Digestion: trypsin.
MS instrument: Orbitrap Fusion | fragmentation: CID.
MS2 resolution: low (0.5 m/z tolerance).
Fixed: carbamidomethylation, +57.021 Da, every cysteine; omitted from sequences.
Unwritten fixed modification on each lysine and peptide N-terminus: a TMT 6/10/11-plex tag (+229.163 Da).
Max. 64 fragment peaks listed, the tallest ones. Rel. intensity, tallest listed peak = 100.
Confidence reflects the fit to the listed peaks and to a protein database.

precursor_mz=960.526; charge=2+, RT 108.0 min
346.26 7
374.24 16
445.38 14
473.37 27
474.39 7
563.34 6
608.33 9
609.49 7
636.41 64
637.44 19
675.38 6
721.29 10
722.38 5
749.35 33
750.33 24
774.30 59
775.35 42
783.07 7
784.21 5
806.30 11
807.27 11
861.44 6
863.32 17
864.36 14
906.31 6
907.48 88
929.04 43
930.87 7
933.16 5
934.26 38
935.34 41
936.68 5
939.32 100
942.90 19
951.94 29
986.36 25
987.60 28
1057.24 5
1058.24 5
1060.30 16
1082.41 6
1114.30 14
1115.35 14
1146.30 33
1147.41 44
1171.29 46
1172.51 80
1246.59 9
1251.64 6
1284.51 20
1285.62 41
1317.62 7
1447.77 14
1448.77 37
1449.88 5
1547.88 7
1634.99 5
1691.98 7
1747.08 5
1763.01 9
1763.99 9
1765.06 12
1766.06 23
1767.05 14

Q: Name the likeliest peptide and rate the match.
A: GSVYIGGAPDVATLTGGR
Reliability: 99%

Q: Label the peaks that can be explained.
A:
| m/z | ion |
|---|---|
| 675.38 | y7 |
| 774.30 | y8 |
| 986.36 | y10 |
| 1057.24 | y11 |
| 1114.30 | y12 |
| 1171.29 | y13 |
| 1284.51 | y14 |
| 1447.77 | y15 |
| 374.24 | b2 |
| 473.37 | b3 |
| 636.41 | b4 |
| 749.35 | b5 |
| 806.30 | b6 |
| 863.32 | b7 |
| 934.26 | b8 |
| 1146.30 | b10 |
| 346.26 | a2 |
| 608.33 | a4 |
| 721.29 | a5 |
| 906.31 | a8 |
| 445.38 | y9^2 or a3 |
| 474.39 | b3 13C |
| 637.44 | b4 13C |

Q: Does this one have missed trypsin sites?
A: No missed cleavages.

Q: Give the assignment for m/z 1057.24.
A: You are looking at y11 at m/z 1057.24, which corresponds to the last 11 residues (APDVATLTGGR), charge 1+.

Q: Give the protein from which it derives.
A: Basement membrane-specific heparan sulfate proteoglycan core protein (HSPG2, P98160), residues 4330 to 4347.

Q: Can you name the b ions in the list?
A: b2, b3, b4, b5, b6, b7, b8 and b10.